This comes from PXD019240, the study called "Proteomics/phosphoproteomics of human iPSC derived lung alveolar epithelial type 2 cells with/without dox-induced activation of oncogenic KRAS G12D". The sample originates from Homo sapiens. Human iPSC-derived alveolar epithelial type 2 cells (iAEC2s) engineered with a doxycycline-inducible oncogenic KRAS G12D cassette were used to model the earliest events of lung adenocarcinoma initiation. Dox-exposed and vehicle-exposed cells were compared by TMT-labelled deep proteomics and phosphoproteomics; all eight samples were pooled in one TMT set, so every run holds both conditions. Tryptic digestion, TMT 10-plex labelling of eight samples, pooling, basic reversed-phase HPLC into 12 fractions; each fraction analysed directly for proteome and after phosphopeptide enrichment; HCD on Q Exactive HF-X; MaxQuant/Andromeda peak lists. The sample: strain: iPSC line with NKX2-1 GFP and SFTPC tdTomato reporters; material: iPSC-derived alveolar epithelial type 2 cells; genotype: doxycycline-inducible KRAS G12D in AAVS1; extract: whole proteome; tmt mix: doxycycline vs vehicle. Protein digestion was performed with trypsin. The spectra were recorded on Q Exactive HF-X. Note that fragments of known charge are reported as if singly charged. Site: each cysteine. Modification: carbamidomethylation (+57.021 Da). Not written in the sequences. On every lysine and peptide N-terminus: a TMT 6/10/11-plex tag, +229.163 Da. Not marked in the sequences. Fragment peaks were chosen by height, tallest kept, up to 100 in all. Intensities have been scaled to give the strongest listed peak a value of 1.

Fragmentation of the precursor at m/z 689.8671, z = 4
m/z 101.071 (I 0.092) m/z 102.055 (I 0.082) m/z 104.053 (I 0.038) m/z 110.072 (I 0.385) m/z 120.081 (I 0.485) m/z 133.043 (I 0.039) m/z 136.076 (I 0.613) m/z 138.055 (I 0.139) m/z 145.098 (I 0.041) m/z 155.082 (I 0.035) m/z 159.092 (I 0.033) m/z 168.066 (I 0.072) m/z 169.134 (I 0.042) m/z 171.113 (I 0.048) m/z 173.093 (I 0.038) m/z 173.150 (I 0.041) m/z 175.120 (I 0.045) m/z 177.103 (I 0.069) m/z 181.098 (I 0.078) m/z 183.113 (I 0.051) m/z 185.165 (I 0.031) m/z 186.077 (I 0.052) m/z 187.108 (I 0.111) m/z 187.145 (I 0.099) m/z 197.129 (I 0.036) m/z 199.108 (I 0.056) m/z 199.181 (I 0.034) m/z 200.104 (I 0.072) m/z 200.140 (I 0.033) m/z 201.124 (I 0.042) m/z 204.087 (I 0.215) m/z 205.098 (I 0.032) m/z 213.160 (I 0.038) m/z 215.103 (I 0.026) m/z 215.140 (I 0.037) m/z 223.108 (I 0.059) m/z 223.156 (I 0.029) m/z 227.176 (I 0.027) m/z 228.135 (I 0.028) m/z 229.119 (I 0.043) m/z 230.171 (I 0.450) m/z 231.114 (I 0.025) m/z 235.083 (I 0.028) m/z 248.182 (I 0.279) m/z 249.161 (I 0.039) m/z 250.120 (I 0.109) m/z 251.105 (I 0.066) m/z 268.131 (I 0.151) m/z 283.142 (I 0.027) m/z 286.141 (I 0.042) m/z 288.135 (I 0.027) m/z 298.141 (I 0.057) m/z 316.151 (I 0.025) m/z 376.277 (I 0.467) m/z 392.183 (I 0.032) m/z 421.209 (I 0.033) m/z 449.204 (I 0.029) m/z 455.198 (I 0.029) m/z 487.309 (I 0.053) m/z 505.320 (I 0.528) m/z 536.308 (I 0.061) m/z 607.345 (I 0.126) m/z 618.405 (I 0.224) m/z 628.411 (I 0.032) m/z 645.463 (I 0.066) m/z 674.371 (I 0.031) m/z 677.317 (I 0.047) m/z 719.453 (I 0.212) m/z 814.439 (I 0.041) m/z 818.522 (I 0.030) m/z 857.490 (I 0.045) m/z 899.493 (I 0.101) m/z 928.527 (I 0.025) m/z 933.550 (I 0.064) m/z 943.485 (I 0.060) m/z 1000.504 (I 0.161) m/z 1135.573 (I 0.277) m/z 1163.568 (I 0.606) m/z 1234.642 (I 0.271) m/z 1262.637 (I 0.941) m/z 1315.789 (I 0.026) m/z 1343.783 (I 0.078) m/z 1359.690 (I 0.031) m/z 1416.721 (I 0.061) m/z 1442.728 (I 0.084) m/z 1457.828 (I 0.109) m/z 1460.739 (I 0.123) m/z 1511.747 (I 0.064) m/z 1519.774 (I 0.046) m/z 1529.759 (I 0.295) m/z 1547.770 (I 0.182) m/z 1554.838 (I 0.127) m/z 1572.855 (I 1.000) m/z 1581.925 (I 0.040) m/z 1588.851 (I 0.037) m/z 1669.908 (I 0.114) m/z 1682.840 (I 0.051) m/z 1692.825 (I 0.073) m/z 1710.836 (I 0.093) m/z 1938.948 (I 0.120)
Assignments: y1 (376.277), y2 (505.320), y3 (618.405), y4 (719.453), y5 (818.522), y6 (933.550), b5 (814.439), b6 (943.485), b7 (1000.504), b8 (1163.568), b9 (1262.637), b10 (1359.690), b11 (1460.739), b12 (1547.770), b13 (1710.836), b15 (1938.948), y2-H2O (487.309), b11-H2O (1442.728), b12-H2O (1529.759), b13-H2O (1692.825), a8 (1135.573), a9 (1234.642), a12 (1519.774), a13 (1682.840), internal VP-CO (169.134), internal PT-CO (171.113), internal PT-H2O (181.098), internal VT-H2O (183.113), internal DV-CO (187.108), internal TL-CO (187.145), internal VP (197.129), internal PT (199.108), internal VT (201.124), internal DV (215.103), internal TL (215.140), internal SY-CO (223.108), internal ID (229.119), internal SY (251.105), internal PTS-H2O (268.131), internal PTS (286.141), internal DVT-H2O (298.141), internal DVT (316.151), internal YID (392.183), internal EGYV (449.204), internal PTSYID (677.317), imm Q (101.071), imm E (102.055), imm Y (136.076), intact tag (230.171)
Peptide candidates: {"RQNGEEGYVPTSYIDVTLEK": "99%"}
Mass error: -1.5 ppm; Bonds covered: 15 of 19; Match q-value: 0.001; From protein: Formin-binding protein 1-like (FNBP1L, Q5T0N5); Residues: 581-600; Taxon: Homo sapiens; Residues the ladder does not order: R1-E5